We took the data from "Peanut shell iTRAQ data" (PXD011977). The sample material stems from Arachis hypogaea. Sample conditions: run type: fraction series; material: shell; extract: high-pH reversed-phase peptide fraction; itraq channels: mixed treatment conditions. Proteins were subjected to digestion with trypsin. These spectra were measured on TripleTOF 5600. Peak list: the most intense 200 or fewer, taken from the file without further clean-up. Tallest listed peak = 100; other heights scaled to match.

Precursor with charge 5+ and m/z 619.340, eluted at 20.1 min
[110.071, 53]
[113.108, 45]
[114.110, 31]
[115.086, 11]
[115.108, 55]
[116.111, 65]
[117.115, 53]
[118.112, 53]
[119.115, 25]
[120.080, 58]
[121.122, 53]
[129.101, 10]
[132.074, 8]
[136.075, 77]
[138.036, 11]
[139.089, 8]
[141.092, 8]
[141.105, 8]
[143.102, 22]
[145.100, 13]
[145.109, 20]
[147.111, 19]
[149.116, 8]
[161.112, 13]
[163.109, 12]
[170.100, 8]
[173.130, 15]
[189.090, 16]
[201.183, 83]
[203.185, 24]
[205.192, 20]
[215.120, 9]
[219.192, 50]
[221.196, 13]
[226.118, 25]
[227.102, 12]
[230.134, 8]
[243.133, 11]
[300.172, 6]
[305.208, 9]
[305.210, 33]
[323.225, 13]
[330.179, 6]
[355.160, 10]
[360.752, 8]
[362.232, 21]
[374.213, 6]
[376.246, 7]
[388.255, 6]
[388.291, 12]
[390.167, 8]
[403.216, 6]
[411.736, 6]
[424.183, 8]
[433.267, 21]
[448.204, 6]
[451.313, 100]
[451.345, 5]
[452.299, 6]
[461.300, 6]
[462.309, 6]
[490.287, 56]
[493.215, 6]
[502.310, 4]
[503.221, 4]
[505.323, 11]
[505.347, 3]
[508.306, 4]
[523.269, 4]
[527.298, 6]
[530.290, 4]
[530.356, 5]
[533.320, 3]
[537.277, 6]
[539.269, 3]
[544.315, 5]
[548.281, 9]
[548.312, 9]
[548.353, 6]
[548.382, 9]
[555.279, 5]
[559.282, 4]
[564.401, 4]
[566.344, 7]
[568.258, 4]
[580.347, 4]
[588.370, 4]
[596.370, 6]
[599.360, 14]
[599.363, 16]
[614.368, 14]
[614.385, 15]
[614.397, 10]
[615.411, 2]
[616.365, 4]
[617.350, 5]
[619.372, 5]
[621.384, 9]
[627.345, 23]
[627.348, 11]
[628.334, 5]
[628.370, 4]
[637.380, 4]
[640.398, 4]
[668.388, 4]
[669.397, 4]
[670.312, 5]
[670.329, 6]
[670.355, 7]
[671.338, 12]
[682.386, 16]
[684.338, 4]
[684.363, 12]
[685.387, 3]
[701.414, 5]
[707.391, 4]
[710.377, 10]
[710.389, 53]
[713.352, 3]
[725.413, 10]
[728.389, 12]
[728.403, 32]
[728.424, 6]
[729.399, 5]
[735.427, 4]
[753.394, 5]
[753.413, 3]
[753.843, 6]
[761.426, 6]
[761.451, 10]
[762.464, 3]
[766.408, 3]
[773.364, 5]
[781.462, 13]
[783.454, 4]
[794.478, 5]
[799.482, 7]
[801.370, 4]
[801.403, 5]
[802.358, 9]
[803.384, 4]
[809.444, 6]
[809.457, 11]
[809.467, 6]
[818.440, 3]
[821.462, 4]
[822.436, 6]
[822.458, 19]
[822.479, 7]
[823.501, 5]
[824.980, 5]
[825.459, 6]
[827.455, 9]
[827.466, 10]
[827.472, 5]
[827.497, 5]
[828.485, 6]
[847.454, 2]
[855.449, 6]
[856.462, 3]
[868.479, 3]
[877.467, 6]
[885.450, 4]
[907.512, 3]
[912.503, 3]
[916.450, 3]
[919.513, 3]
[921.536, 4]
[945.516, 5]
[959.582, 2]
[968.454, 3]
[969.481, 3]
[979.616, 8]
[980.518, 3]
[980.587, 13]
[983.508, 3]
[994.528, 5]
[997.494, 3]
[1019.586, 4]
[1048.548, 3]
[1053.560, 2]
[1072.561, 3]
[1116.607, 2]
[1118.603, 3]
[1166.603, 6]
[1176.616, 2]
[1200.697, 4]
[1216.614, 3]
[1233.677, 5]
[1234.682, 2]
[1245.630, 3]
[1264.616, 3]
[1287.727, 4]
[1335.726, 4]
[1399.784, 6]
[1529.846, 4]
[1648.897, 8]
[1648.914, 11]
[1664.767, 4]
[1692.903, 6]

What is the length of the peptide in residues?
19 residues long.

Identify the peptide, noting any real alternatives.
* (+304.21)-GAGHTVPEYK(+304.21)PQESLEFYK(+304.21) (99%)

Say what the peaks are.
451.31  y1
136.08  imm. Y
116.11  reporter ion
490.29  b3
115.11  reporter ion
117.12  reporter ion
710.39  b5-18
121.12  reporter ion
110.07  imm. H
118.11  reporter ion
113.11  reporter ion
305.21  cleaved tag
728.40  b5
114.11  reporter ion
119.12  reporter ion
362.23  b1
433.27  b2
822.46  int(PEYK(+304.21))
614.39  y2
627.35  b4
1648.91  b10
809.46  b6-18
355.16  int(PQE)
827.47  b6
725.41  int(EYK(+304.21))
761.45  y3
596.37  y2-18
1166.60  b16(2+)
1233.68  y15(2+)
868.48  y16(3+)
919.51  int(PEYK(+304.21)P)
1216.61  b9
1053.56  b8

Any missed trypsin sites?
None were missed.